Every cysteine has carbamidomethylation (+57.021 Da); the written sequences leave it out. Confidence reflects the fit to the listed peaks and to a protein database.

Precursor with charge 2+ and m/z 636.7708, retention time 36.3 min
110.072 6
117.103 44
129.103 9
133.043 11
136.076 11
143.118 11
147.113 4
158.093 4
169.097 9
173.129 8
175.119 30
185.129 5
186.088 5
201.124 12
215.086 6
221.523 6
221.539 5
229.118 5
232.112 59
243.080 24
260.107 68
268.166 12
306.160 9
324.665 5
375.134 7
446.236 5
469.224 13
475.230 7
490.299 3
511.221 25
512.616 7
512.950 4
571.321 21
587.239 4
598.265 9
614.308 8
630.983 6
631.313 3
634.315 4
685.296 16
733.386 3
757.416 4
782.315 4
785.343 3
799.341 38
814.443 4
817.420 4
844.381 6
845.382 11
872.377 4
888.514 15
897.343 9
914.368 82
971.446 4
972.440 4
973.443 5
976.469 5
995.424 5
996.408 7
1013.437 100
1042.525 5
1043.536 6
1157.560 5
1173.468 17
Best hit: VCVDNSEYMR
How sure: 99%
Share of listed intensity explained: 58%
Measured neutral mass: 1271.527 Da
Labelled peaks: 133.043: imm(C(cam)); 136.076: imm(Y); 158.093: y1-17; 175.119: y1; 232.112: a2; 260.107: b2; 306.160: y2; 375.134: internal CVD; 469.224: y3; 587.239: y9^2; 598.265: y4; 685.296: y5; 782.315: y6-17; 799.341: y6; 897.343: y7-17; 914.368: y7; 995.424: y8-18; 996.408: y8-17; 1013.437: y8; 1173.468: y9

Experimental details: The sample derives from Homo sapiens. The sample: material: bladder tissue; method: LC-MS/MS, Q Exactive HF. The method of fragmentation was HCD.